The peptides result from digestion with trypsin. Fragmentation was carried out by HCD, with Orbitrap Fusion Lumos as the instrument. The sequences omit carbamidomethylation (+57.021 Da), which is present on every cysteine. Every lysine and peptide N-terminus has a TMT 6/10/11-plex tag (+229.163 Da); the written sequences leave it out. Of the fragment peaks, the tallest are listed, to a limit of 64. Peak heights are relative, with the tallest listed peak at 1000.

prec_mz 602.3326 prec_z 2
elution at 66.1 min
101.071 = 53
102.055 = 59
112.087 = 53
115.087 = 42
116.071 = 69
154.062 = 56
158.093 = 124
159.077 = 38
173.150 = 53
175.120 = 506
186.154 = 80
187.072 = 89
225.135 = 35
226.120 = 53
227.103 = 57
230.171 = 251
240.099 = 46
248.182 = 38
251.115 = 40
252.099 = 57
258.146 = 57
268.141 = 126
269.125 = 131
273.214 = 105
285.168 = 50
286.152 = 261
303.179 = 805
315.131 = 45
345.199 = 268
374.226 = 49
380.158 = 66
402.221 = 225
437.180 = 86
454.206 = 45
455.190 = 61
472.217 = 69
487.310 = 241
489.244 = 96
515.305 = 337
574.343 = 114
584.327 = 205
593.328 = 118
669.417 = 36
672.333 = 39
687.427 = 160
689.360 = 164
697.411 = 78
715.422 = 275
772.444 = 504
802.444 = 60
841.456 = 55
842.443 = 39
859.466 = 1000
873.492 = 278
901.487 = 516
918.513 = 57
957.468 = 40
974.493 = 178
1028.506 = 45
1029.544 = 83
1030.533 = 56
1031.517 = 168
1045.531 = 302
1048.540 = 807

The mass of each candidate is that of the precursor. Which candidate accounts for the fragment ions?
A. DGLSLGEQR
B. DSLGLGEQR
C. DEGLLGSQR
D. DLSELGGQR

DGLSLGEQR, labeled A. How many b and y ions does each candidate match? 13 for A, 9 for B, 6 for C and 6 for D.

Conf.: 99%
Annotated peaks: 101.071 Imm-Q, 102.055 Imm-E, 112.087 Imm-R-NH3, 158.093 y1-NH3, 159.077 int. GE-CO, 175.120 y1, 187.072 int. GE, 230.171 cleaved tag, 258.146 int. GLS, 285.168 y2-H2O, 286.152 y2-NH3, 303.179 y2, 315.131 int. GEQ, 345.199 b1, 374.226 a2, 402.221 b2, 472.217 y4-NH3, 487.310 a3, 489.244 y4, 515.305 b3, 584.327 b4-H2O, 593.328 precursor-H2O++, 672.333 y6-NH3, 687.427 a5, 689.360 y6, 697.411 b5-H2O, 715.422 b5, 772.444 b6, 802.444 y7, 841.456 y8-H2O, 842.443 y8-NH3, 859.466 y8, 873.492 a7, 901.487 b7, 1029.544 b8